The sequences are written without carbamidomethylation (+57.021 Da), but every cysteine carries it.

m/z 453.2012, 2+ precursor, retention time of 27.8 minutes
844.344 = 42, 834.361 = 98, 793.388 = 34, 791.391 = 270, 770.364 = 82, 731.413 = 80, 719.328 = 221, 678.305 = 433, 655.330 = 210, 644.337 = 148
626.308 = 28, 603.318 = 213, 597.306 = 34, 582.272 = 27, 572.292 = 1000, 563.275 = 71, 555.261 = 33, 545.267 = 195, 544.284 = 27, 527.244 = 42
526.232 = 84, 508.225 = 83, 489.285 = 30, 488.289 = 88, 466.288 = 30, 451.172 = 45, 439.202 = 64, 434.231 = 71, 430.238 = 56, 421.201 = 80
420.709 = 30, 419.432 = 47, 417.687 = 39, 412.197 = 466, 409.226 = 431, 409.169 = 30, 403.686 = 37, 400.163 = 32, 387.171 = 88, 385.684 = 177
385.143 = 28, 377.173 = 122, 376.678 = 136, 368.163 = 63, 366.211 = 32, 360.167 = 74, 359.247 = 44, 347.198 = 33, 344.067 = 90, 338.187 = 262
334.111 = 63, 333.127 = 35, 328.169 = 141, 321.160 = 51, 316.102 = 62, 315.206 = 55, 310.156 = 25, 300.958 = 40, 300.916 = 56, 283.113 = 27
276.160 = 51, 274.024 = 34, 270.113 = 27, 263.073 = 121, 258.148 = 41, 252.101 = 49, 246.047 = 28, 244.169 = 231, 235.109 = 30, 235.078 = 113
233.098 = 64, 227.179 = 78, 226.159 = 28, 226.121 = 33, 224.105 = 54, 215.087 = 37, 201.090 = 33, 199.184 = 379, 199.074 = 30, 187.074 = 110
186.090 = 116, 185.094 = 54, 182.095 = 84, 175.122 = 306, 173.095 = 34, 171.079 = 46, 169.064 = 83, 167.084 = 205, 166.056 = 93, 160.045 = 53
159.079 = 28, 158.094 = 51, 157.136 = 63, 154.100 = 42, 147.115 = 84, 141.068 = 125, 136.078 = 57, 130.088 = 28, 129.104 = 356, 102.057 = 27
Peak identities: 136.078 (immonium Y), 158.094 (y1-NH3+), 159.079 (a2+), 169.064 (b2-H2O+), 175.122 (y1+), 187.074 (b2+), 270.113 (b3-CH4SO+), 316.102 (b3-H2O+), 321.160 (y2-NH3+), 328.169 (y5-CH4SO++), 334.111 (b3+), 338.187 (y2+), 360.167 (y5++), 385.684 (y6-CH4SO++), 409.169 (y6-NH3++), 409.226 (y3+), 417.687 (y6++), 421.201 (p-CH4SO++), 555.261 (y4-NH3+), 572.292 (y4+), 655.330 (y5-CH4SO+), 719.328 (y5+), 770.364 (y6-CH4SO+), 834.361 (y6+)
Possible sequences:
#1 AN[Deamidated]M[Oxidation]YAYR (prob. 0.99)
PTMs: deamidation on N2 and oxidation on M3
Molecular formula: C39H56N10O13S
Monoisotopic mass: 904.3749 Da
Backbone bonds with an ion: 6 of 6
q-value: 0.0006
Protein match: Large ribosomal subunit protein bL20 (rplT, A0A1D2LY64)
Residues: 42-48
Species: Brochothrix thermosphacta
Order not shown by the fragments: none

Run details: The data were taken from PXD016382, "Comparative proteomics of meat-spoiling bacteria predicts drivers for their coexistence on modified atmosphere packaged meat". The sample: material: bacterial cells; medium: meat simulation medium; time: exponential growth phase. Peptides were generated by digestion with trypsin. Data were collected with HCD fragmentation on Q Exactive HF-X.